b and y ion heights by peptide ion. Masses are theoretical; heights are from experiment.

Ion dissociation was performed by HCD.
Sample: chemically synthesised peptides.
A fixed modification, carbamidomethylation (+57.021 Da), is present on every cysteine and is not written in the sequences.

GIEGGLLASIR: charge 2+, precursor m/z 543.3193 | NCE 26
171.113, 822 = b2
175.119, 81 = y1
280.182, 13 = y5²⁺
288.203, 76 = y2
300.155, 227 = b3
336.724, 9 = y6²⁺
357.177, 124 = b4
365.235, 9 = y7²⁺
375.235, 400 = y3
393.745, 5 = y8²⁺
414.198, 95 = b5
446.272, 888 = y4
458.267, 297 = y9²⁺
514.809, 29 = y10²⁺
527.282, 157 = b6
559.356, 778 = y5
640.366, 80 = b7
672.440, 160 = y6
711.404, 38 = b8
729.462, 292 = y7
786.483, 1000 = y8
798.436, 8 = b9
915.526, 839 = y9

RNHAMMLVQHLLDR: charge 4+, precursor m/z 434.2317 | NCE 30
175.119, 500 = y1
204.609, 678 = b3²⁺
240.127, 714 = b4²⁺
271.151, 237 = b2
290.146, 120 = y2
305.648, 384 = b5²⁺
327.190, 278 = y5²⁺
371.168, 553 = b6²⁺
403.230, 776 = y3
406.871, 83 = b10³⁺
408.210, 1000 = b3
427.710, 495 = b7²⁺
440.754, 244 = y7²⁺
477.244, 152 = b8²⁺
479.247, 371 = b4
497.296, 272 = y8²⁺
516.314, 834 = y4
541.273, 100 = b9²⁺
562.816, 345 = y9²⁺
609.803, 18 = b10²⁺
610.288, 189 = b5
628.336, 173 = y10²⁺
653.373, 591 = y5
663.855, 34 = y11²⁺
741.328, 188 = b6
781.432, 312 = y6
854.412, 154 = b7
880.500, 185 = y7
953.481, 95 = b8
993.584, 106 = y8
1081.539, 47 = b9
1124.625, 28 = y9

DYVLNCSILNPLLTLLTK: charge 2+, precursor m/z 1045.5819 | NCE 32
147.113, 239 = y1
248.160, 151 = y2
279.098, 1000 = b2
361.245, 167 = y3
378.166, 703 = b3
474.329, 119 = y4
491.250, 143 = b4
575.376, 277 = y5
605.293, 122 = b5
688.460, 65 = y6
765.324, 84 = b6
800.461, 70 = y14²⁺
898.597, 576 = y8
1012.640, 423 = y9
1125.724, 518 = y10
1238.808, 107 = y11
1325.840, 204 = y12
1485.871, 129 = y13
1599.914, 220 = y14

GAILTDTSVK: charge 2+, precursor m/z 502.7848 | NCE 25
129.066, 49 = b2
147.113, 22 = y1
242.150, 523 = b3
246.181, 7 = y2
333.213, 21 = y3
355.234, 73 = b4
382.213, 35 = y7²⁺
434.261, 65 = y4
438.755, 140 = y8²⁺
456.282, 25 = b5
549.288, 135 = y5
650.336, 984 = y6
763.420, 1000 = y7
876.504, 127 = y8

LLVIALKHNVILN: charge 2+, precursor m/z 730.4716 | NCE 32
133.061, 208 = y1
227.175, 1000 = b2
246.145, 250 = y2
326.244, 514 = b3
359.229, 37 = y3
439.328, 86 = b4
501.827, 412 = b9²⁺
510.365, 123 = b5
551.361, 419 = b10²⁺
567.853, 43 = y10²⁺
607.903, 193 = b11²⁺
617.388, 75 = y11²⁺
623.449, 46 = b6
664.445, 51 = b12²⁺
709.399, 60 = y6
837.494, 100 = y7
950.578, 76 = y8
1002.646, 148 = b9
1021.615, 162 = y9
1101.714, 231 = b10
1134.699, 133 = y10
1214.798, 174 = b11
1233.768, 59 = y11